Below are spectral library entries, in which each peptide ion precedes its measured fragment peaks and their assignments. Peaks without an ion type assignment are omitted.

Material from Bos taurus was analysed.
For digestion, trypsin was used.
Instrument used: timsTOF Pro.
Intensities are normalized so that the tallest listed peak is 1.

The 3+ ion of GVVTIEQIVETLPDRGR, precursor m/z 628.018
[339.203, 0.05] [b4-H2O] [357.216, 0.03] [b4]
[472.255, 0.04] [y8²⁺] [503.264, 0.06] [y4]
[512.775, 0.03] [y9-H2O²⁺] [521.781, 0.06] [y9²⁺]
[542.965, 0.12] [y14³⁺] [575.988, 0.18] [y15³⁺]
[576.325, 0.22] [y15³⁺ 13C] [578.330, 0.06] [y10²⁺]
[622.013, 0.13] [parent-H2O³⁺] [622.350, 0.17] [parent-NH3³⁺]
[633.850, 0.03] [y11-NH3²⁺] [642.354, 0.15] [y11²⁺]
[642.853, 0.16] [y11²⁺ 13C] [706.880, 0.79] [y12²⁺]
[707.381, 0.80] [y12²⁺ 13C] [763.420, 0.56] [y13²⁺]
[805.433, 0.09] [y14-NH3²⁺] [813.943, 1.00] [y14²⁺]
[822.467, 0.04] [b8-H2O] [863.478, 0.43] [y15²⁺]
Conf.: 0.99

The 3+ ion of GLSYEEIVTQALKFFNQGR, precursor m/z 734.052
[604.835, 0.14] [y10²⁺] [655.362, 0.24] [y11²⁺]
[728.051, 0.49] [parent-H2O³⁺] [728.371, 0.19] [parent-NH3³⁺]
[761.433, 0.25] [y13²⁺] [768.378, 0.10] [y6]
[825.951, 0.43] [y14²⁺] [881.973, 0.17] [y15-NH3²⁺]
[890.477, 0.38] [y15²⁺] [972.003, 0.62] [y16²⁺]
[1006.518, 0.12] [y17-H2O²⁺] [1007.004, 0.10] [y17-NH3²⁺]
[1009.568, 0.11] [y8] [1015.523, 0.64] [y17²⁺]
[1016.018, 1.00] [y17²⁺ 13C]
Conf.: 0.99